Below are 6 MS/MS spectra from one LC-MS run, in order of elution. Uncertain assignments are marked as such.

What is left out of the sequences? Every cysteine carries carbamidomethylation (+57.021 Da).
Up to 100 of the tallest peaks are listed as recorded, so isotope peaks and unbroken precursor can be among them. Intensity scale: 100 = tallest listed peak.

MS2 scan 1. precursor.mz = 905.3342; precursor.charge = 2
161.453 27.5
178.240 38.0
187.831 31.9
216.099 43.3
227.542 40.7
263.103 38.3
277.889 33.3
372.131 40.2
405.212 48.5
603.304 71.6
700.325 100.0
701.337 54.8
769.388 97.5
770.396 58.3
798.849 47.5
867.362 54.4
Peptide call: SQS[+79.9663]SDTEQPS[+79.9663]PTSGGGK (0.35) / SQSS[+79.9663]DTEQPS[+79.9663]PTSGGGK (0.30) / SQSSDT[+79.9663]EQPS[+79.9663]PTSGGGK (0.20) / another sequence or form (0.15)
Same sequence; the site is what is uncertain.
What each peak is, taking the likeliest candidate: 216.099 = b2; 405.212 = y5; 603.304 = y7; 769.388 = y9-H3PO4; 770.396 = y9-H3PO4 iso1; 867.362 = y9

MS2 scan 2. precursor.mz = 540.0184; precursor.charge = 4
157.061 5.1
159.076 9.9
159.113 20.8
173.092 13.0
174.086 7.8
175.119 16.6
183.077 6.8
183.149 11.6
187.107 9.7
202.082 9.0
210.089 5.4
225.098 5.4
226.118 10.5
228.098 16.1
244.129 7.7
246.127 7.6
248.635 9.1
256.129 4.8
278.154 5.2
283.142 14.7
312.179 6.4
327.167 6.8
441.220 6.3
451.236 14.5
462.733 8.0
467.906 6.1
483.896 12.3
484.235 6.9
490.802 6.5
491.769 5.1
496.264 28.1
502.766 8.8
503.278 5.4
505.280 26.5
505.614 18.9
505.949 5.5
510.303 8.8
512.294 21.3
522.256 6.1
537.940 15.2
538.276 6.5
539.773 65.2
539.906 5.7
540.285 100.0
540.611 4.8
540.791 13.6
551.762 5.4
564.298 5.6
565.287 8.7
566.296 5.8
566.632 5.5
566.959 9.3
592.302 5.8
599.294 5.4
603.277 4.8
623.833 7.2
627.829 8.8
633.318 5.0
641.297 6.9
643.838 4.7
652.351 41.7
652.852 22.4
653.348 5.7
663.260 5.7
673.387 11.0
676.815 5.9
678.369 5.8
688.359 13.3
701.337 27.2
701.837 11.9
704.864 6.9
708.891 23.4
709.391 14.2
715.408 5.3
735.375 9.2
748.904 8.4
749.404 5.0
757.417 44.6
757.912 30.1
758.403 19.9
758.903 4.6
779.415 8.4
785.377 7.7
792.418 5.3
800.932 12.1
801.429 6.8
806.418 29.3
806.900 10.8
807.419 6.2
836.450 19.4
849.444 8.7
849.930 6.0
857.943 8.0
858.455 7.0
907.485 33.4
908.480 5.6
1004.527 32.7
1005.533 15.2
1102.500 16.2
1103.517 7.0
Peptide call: ASSVNSPLGNKPQTLS[+79.9663]PSHR (0.99)
Chemical formula: C87H146N29O33P
What each peak is: 159.076 = b2; 159.113 = SV-CO internal; 174.086 = NS-CO internal; 175.119 = y1; 187.107 = SV internal; 202.082 = NS internal; 225.098 = SH internal; 226.118 = PQ internal; 228.098 = b3-H2O; 248.635 = y4^2; 283.142 = y5-H3PO4^2; 312.179 = y2; 327.167 = b4-H2O; 496.264 = y4; 502.766 = y9-H3PO4^2; 510.303 = PLGNK internal; 522.256 = y19^4; 537.940 = y14^3; 538.276 = y14^3 iso1; 551.762 = y9^2; 565.287 = y5-H3PO4; 566.959 = y15^3; 623.833 = y11-H3PO4^2; 652.351 = y12-H3PO4^2; 652.852 = y12-H3PO4^2 iso1; 653.348 = y12-H3PO4^2 iso2; 663.260 = y5; 678.369 = y6-H3PO4; 701.337 = y12^2; 701.837 = y12^2 iso1; 708.891 = y13-H3PO4^2; 709.391 = y13-H3PO4^2 iso1; 757.417 = y14-H3PO4^2; 757.912 = y14-H3PO4^2 iso1; 779.415 = y7-H3PO4; 800.932 = y15-H3PO4^2; 801.429 = y15-H3PO4^2 iso1; 806.418 = y14^2; 849.930 = y15^2; 857.943 = y16-H3PO4^2; 907.485 = y8-H3PO4; 1004.527 = y9-H3PO4; 1005.533 = y9-H3PO4 iso1; 1102.500 = y9

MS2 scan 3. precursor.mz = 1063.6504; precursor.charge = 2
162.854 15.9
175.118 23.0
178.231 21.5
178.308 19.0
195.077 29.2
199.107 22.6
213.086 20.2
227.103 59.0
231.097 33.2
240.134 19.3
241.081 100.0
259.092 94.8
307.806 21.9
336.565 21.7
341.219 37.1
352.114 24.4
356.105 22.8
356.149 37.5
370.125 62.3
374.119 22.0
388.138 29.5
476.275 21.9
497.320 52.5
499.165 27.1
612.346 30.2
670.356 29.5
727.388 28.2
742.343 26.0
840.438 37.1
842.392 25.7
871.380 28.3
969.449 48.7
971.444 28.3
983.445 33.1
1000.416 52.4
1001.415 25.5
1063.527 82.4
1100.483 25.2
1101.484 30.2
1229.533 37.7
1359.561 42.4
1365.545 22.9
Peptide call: LVQRLGLTFLKPKVATWR (0.60) / another sequence or form (0.40)
What each peak is: 175.118 = y1; 341.219 = b3; 497.320 = b4

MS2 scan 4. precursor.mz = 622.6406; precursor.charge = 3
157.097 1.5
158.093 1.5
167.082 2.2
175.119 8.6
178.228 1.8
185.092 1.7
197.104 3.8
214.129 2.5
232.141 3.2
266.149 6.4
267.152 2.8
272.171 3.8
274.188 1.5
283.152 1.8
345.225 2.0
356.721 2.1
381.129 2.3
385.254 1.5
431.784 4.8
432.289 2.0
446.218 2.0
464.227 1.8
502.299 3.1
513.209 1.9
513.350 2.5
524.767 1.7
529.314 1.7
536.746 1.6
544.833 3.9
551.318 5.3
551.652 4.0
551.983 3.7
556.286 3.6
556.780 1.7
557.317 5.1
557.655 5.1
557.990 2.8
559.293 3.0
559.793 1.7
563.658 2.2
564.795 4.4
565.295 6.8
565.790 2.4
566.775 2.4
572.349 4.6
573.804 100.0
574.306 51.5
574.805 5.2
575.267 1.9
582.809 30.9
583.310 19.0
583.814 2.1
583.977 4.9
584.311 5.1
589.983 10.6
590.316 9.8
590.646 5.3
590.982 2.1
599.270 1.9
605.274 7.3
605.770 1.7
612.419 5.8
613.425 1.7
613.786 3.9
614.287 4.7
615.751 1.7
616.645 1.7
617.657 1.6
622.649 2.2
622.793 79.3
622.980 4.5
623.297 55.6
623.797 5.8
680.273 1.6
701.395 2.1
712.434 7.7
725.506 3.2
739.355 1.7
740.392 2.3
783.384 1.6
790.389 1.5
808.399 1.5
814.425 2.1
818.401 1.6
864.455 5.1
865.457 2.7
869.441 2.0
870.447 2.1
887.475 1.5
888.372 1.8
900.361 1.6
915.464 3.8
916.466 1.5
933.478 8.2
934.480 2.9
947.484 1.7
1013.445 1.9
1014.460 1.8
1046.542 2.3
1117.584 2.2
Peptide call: RTS[+79.9663]VSS[+79.9663]PEHLVKPLR (0.30) / RTSVS[+79.9663]S[+79.9663]PEHLVKPLR (0.20) / RT[+79.9663]SVSS[+79.9663]PEHLVKPLR (0.20) / RTS[+79.9663]VS[+79.9663]SPEHLVKPLR (0.10) / another sequence or form (0.20)
Same sequence; the site is what is uncertain.
What each peak is, taking the likeliest candidate: 158.093 = y1-NH3; 175.119 = y1; 385.254 = y3; 431.784 = y7^2; 432.289 = y7^2 iso1; 513.350 = y4; 544.833 = y9^2; 589.983 = parent-H3PO4^3; 590.316 = parent-H3PO4^3 iso1; 590.646 = parent-H3PO4^3 iso2; 590.982 = parent-H3PO4^3 iso3; 612.419 = y5; 613.425 = y5 iso1; 680.273 = b6-H3PO4; 725.506 = y6

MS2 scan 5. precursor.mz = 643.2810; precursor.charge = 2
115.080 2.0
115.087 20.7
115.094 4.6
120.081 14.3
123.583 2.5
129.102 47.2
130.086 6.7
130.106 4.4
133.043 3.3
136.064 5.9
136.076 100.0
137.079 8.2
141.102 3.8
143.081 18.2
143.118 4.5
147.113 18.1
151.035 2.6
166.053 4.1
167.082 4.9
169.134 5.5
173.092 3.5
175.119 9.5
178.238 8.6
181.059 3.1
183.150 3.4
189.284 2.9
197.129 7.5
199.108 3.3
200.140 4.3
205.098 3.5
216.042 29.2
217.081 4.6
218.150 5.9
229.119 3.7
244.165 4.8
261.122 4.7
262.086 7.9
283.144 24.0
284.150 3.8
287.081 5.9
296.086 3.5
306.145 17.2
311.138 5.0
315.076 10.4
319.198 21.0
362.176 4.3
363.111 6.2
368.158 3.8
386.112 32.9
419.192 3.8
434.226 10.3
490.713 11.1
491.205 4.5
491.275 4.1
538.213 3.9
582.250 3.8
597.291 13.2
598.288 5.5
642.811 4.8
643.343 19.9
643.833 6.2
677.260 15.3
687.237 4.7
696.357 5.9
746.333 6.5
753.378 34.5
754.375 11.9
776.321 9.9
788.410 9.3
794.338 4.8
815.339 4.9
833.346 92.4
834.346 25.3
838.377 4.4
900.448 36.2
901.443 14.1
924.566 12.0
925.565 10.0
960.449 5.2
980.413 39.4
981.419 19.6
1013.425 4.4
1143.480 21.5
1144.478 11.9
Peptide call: AAYFGVY[+79.9663]DTAK (0.85) / AAY[+79.9663]FGVYDTAK (0.15)
Same sequence; the site is what is uncertain.
Chemical formula: C57H81N12O20P
What each peak is, taking the likeliest candidate: 115.087 = a2; 120.081 = imm(F); 129.102 = y1-H2O; 130.086 = y1-NH3; 130.106 = y1-H2O iso1; 136.076 = imm(Y); 137.079 = imm(Y) iso1; 143.081 = b2; 147.113 = y1; 173.092 = TA internal; 200.140 = y2-H2O; 205.098 = FG internal; 216.042 = imm(Y(ph)); 217.081 = DT internal; 218.150 = y2; 283.144 = YF-CO internal; 284.150 = YF-CO internal iso1; 306.145 = b3; 311.138 = YF internal; 319.198 = y3; 368.158 = YFG internal; 434.226 = y4; 490.713 = y8^2; 677.260 = y5; 776.321 = y6; 815.339 = y7-H2O; 833.346 = y7; 834.346 = y7 iso1; 980.413 = y8; 981.419 = y8 iso1; 1143.480 = y9; 1144.478 = y9 iso1

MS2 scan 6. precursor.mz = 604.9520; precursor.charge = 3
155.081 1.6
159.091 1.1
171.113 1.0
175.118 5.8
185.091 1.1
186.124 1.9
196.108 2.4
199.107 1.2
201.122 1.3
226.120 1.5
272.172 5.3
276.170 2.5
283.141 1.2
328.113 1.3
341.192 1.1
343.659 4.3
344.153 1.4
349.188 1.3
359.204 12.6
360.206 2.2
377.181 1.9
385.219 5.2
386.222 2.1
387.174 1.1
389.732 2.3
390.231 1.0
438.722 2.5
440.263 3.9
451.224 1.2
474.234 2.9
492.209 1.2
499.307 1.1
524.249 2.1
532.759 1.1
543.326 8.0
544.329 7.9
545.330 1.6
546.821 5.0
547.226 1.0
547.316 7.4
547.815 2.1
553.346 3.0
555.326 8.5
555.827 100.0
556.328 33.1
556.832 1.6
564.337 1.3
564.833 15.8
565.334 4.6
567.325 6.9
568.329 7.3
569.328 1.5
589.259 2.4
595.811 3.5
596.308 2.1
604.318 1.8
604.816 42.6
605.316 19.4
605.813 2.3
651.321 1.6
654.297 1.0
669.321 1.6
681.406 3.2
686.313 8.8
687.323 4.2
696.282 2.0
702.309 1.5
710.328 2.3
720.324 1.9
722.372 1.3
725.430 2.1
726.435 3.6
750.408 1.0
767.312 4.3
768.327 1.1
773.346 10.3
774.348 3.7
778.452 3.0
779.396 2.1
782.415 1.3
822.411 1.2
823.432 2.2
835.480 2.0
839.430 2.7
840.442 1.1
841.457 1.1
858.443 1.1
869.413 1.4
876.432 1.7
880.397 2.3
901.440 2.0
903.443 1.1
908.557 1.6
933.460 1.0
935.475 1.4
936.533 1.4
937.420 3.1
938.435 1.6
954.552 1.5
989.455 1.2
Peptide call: AT[+79.9663]RSAEALGPGALVS[+79.9663]PR (0.50) / ATRS[+79.9663]AEALGPGALVS[+79.9663]PR (0.45)
Same sequence; the site is what is uncertain.
What each peak is, taking the likeliest candidate: 155.081 = b2-H3PO4; 175.118 = y1; 272.172 = y2; 341.192 = y3-H3PO4; 389.732 = y8-H3PO4^2; 390.231 = y8-H3PO4^2 iso1; 438.722 = y8^2; 440.263 = y4-H3PO4; 553.346 = y5-H3PO4; 651.321 = y5; 669.321 = b7-H3PO4; 681.406 = y7-H3PO4; 696.282 = b6; 722.372 = y6; 767.312 = b7; 778.452 = y8-H3PO4; 779.396 = y7; 782.415 = b8-H3PO4; 822.411 = y16-H3PO4^2; 835.480 = y9-H3PO4; 839.430 = b9-H3PO4; 858.443 = y8-H2O; 876.432 = y8; 880.397 = b8; 933.460 = y9; 937.420 = b9

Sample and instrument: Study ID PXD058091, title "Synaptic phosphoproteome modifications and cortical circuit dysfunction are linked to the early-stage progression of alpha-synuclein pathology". Biological source: Mus musculus. Conditions of this sample: strain: C57; material: sensorimotor cortex homogenate; treatment: monomeric alpha-synuclein (control); time: 3 months post-injection; extract: phosphopeptide enrichment (PolyMAC). The peptides result from digestion with trypsin. Instrument: Orbitrap Fusion Lumos (fragmentation by HCD).